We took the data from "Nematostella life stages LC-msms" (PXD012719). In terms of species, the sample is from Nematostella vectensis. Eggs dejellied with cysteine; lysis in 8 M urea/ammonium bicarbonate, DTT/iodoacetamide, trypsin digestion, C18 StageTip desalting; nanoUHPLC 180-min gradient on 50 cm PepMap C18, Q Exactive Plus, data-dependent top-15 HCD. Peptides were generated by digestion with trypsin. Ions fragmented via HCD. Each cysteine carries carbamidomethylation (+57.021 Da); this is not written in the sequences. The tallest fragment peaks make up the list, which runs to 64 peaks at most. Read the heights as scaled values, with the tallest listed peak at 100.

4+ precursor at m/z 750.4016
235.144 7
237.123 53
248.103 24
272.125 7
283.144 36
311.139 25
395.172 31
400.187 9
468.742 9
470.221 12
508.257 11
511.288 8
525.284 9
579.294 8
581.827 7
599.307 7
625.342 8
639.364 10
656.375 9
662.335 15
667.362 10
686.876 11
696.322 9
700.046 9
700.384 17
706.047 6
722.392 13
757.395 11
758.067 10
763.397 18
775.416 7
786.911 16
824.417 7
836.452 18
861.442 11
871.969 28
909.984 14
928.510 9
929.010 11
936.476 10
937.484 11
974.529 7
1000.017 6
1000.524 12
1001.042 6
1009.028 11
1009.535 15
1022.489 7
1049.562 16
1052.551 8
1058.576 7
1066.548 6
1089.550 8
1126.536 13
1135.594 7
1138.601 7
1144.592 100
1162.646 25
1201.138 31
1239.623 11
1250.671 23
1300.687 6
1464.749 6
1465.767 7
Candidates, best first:
1) SPATELISHIISSQKPEPTVGDLVVYFA (99%)
PTMs: none
Molecular formula: C137H216N32O43
Theoretical neutral mass: 2997.5699 Da
Intensity explained: 56%
Backbone bonds with an ion: 13 of 27
Source protein: Death domain-containing protein (NEMVEDRAFT_v1g237924, A7RFT1)
Location: 557-584
Protein's organism: Nematostella vectensis
Observed mass: 2997.577 Da
Peptide ends: one end was not made by the enzyme
Marked peaks: 237.123: y2+, 272.125: internal-VGD, 283.144: internal-YF-CO, 311.139: internal-YF, 400.187: y3+, 468.742: b9++, 470.221: internal-PTVGD, 525.284: b10++, 581.827: b11++, 599.307: b6+, 625.342: b12++, 706.047: b20+++, 763.397: b22+++, 836.452: b16-H2O++, 909.984: b17++, 936.476: b9+, 937.484: b9+ isotope, 1000.524: b19-NH3++, 1009.028: b19++, 1009.535: b19++ isotope, 1049.562: b10+, 1058.576: b20++, 1135.594: b22-H2O++, 1144.592: b22++, 1162.646: b11+, 1201.138: b23++, 1250.671: b24++